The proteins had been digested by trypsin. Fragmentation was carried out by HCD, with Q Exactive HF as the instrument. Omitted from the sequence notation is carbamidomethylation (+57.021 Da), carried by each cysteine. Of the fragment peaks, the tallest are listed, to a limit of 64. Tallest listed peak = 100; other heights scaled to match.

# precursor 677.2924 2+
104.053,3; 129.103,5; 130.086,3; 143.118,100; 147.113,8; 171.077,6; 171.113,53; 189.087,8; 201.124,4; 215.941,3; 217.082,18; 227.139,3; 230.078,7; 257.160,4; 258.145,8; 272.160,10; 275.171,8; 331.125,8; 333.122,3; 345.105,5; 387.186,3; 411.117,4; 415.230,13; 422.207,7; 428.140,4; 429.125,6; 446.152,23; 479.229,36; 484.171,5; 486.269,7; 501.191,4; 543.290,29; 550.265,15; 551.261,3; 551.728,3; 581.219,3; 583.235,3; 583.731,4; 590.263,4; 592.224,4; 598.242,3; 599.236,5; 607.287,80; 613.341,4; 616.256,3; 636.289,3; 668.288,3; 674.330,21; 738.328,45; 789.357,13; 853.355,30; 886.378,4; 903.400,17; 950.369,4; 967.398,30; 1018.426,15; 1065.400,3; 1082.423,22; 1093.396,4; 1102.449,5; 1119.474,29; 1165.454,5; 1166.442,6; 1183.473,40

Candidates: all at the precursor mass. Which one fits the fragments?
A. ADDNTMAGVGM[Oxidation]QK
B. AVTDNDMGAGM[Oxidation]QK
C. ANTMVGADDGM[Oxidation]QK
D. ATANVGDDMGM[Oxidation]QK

B
Matched b and y ion counts: 4 for A, 15 for B, 4 for C and 4 for D.

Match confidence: 99%
Ion assignments:
  147.11 y1
  275.17 y2
  422.21 y3
  479.23 y4
  550.27 y5
  607.29 y6
  738.33 y7
  853.36 y8
  967.40 y9
  1082.42 y10
  1183.47 y11
  171.11 b2
  272.16 b3
  387.19 b4
  616.26 b6
  129.10 y1-H2O
  130.09 y1-NH3
  257.16 y2-H2O
  258.15 y2-NH3
  415.23 y4-CH4SO
  486.27 y5-CH4SO
  543.29 y6-CH4SO
  590.26 y6-NH3
  674.33 y7-CH4SO
  789.36 y8-CH4SO
  903.40 y9-CH4SO
  950.37 y9-NH3
  1018.43 y10-CH4SO
  1065.40 y10-NH3
  1119.47 y11-CH4SO
  1165.45 y11-H2O
  1166.44 y11-NH3
  583.24 y11-H2O^2+
  583.73 y11-NH3^2+
  598.24 b6-H2O
  599.24 b6-NH3
  143.12 a2
  668.29 parent-H2O^2+
  189.09 int. TD-CO
  201.12 int. VT
  217.08 int. TD
  230.08 int. DN
  331.13 int. TDN
  333.12 int. GM[Oxidation]Q
  345.11 int. DND
  446.15 int. TDND
  104.05 imm(M)